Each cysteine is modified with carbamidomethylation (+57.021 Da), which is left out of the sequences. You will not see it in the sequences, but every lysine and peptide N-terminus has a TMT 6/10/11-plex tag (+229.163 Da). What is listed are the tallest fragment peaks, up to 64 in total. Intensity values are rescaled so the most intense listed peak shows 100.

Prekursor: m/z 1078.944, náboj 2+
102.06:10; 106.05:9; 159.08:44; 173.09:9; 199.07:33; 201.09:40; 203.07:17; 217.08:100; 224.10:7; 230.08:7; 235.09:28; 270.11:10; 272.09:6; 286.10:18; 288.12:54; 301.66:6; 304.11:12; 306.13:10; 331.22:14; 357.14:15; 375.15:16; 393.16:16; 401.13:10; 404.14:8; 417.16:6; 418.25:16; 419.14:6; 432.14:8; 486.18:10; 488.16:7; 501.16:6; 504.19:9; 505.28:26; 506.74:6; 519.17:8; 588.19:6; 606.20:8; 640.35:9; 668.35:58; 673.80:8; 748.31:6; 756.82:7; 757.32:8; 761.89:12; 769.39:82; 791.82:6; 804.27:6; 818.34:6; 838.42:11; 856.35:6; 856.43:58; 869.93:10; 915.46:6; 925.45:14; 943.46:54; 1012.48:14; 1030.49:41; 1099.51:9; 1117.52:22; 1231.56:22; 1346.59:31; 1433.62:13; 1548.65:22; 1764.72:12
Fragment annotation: {"immonium E": 102.06, "y1": 106.05, "SA internal": 159.08, "AE-CO internal": 173.09, "AE internal": 201.09, "DS internal": 203.07, "y2-H2O": 217.08, "ND internal": 230.08, "y2": 235.09, "SES-H2O internal": 286.10, "y3-H2O": 288.12, "SES internal": 304.11, "y3": 306.13, "b1": 331.22, "y4-H2O": 375.15, "y4": 393.16, "SSND internal": 404.14, "ESAE internal": 417.16, "b2": 418.25, "SDSE internal": 419.14, "NDSD internal": 432.14, "y5-H2O": 504.19, "b3": 505.28, "a4": 640.35, "b4": 668.35, "b5": 769.39, "b6-H2O": 838.42, "b6": 856.43, "a7": 915.46, "b7-H2O": 925.45, "b7": 943.46, "b8-H2O": 1012.48, "b8": 1030.49, "b9-H2O": 1099.51, "b9": 1117.52, "b10": 1231.56, "b11": 1346.59, "b12": 1433.62, "b13": 1548.65, "b15": 1764.72}
Top candidate: TSSYTSSSSNDSDSESAES (high, 99%)
PTMs: only the fixed ones
Elemental formula: C80[13C]4H130N21[15N]O44
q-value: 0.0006
From protein: LapA family protein (DQK91_06275, A0A6P1ZM52)
Protein positions: 104-122
Observed mass: 2155.873 Da
Specificity: one end was not made by the enzyme
Order not shown by the fragments: S14-E15

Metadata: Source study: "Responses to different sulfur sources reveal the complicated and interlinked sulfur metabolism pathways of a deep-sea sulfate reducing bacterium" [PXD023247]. Biological source: Oceanidesulfovibrio marinus. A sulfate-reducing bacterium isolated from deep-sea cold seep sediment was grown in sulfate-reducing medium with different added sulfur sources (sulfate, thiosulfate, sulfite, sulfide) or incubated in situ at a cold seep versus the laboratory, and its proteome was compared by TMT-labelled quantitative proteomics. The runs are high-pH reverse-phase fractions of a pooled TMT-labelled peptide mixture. Enzyme: trypsin. The spectra come from Q Exactive Plus, and fragmentation was by HCD.